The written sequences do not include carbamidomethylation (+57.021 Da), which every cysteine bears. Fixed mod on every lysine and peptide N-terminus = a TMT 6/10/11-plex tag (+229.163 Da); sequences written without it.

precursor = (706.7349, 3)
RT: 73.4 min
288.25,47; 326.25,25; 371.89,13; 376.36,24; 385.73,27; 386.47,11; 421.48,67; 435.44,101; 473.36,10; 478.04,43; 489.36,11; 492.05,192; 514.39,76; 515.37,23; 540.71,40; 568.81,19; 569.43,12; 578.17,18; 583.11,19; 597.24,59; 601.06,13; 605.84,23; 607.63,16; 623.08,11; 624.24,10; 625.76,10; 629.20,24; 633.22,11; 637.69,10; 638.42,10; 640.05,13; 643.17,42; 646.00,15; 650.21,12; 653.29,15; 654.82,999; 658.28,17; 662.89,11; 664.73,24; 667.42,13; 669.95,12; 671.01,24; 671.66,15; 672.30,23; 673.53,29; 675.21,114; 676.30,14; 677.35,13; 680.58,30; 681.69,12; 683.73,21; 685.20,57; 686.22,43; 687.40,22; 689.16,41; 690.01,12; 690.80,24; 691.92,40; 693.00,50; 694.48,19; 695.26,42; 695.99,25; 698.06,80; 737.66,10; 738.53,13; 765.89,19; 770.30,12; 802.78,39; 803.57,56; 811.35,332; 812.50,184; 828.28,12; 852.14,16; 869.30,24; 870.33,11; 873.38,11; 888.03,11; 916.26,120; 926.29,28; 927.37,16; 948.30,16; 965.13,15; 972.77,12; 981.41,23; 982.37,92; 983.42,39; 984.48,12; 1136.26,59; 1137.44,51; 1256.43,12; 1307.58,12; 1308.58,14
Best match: RQQQVLPLDPAEPEIR
Estimated confidence: 99%
Modifications: only the fixed ones; Mass error: +1.5 ppm; Bond coverage: 7 of 15; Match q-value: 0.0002; Protein match: Retinoic acid-induced protein 1 (RAI1, Q7Z5J4); Organism: Homo sapiens; Neutral mass: 2117.183 Da
Explained peaks: y(2) (288.25), b(4) 2+ (385.73), b(5) 2+ (435.44), b(6) 2+ (492.05), y(5) (643.17), b(9) 2+ (654.82), y(12) 2+ (675.21), y(7) (811.35), y(7) M+1 (812.50), b(5) (869.30), b(5) M+1 (870.33), b(14) 2+ (916.26), y(8) (926.29), y(8) M+1 (927.37), b(6) (982.37), b(6) M+1 (983.42)

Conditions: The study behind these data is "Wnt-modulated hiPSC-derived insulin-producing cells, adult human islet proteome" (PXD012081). The material is from Homo sapiens. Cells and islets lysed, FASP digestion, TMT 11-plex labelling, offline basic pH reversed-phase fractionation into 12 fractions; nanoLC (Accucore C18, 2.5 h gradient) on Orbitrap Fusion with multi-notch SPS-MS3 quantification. Experimental condition: run type: fraction series; material: hiPSC-derived pancreatic endocrine cells and adult pancreatic islets (mixed in TMT pool); extract: basic pH reversed-phase peptide fraction. The peptides result from digestion with trypsin. The spectra come from Orbitrap Fusion, and fragmentation was by CID. The fragment scans are low resolution (about ±0.5 m/z).